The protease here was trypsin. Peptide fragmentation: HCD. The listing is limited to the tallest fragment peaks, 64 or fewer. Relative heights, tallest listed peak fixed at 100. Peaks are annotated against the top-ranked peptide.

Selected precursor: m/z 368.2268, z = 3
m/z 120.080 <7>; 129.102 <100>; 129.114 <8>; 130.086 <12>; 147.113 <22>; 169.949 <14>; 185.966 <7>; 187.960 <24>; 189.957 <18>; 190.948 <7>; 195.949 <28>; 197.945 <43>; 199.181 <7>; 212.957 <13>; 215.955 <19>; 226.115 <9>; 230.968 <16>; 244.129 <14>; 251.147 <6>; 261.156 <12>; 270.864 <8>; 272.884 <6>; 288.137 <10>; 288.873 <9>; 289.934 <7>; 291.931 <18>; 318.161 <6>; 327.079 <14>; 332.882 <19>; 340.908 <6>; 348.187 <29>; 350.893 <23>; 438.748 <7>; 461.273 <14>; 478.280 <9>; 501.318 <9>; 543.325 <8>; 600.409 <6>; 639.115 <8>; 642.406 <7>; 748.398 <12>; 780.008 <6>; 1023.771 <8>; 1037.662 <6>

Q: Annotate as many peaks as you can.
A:
147.113: y1
261.156: y2
348.187: y3
461.273: y4
748.398: y7
438.748: y8^2
543.325: b5
642.406: b6
129.102: y1-18
130.086: y1-17
244.129: y2-17
199.181: a2
288.137: int(GMV)

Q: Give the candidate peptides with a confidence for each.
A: ILKGMVISNK 99%

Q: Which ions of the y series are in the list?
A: y1, y2, y3, y4, y7 and y8.

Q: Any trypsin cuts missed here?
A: n = 1; after K3.

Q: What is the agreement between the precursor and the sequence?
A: The theoretical m/z is 368.2266, which gives an error of +0.5 ppm.

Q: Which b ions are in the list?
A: b5 and b6.